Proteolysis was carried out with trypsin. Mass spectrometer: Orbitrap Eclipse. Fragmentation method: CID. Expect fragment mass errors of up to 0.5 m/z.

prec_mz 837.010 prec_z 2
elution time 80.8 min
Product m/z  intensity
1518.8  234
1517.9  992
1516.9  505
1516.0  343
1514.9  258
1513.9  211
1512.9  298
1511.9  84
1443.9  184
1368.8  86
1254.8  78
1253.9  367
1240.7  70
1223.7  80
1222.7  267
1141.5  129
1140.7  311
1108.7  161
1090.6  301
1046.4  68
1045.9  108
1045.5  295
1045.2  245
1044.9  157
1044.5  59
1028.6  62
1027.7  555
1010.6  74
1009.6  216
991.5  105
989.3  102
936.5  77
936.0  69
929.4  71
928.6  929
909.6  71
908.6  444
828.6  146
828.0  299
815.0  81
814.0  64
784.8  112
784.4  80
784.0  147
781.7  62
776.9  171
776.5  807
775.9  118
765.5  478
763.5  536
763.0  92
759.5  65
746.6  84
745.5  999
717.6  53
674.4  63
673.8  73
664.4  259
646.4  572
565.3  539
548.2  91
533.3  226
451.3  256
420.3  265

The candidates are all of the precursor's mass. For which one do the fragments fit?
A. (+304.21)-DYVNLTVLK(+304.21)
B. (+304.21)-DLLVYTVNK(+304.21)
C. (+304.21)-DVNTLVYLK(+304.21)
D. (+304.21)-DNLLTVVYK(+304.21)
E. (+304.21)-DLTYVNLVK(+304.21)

(+304.21)-DLLVYTVNK(+304.21) (B).

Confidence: 99%
Peak assignments: 420.3 (b1); 451.3 (y1); 533.3 (b2); 565.3 (y2); 646.4 (b3); 664.4 (y3); 717.6 (a4); 745.5 (b4); 746.6 (b4 isotope); 765.5 (y4); 828.0 (parent-H2O++); 908.6 (b5); 909.6 (b5 isotope); 928.6 (y5); 929.4 (y5 isotope); 991.5 (b6-H2O); 1009.6 (b6); 1027.7 (y6); 1028.6 (y6 isotope); 1090.6 (b7-H2O); 1108.7 (b7); 1140.7 (y7); 1222.7 (b8); 1223.7 (b8 isotope); 1253.9 (y8); 1254.8 (y8 isotope)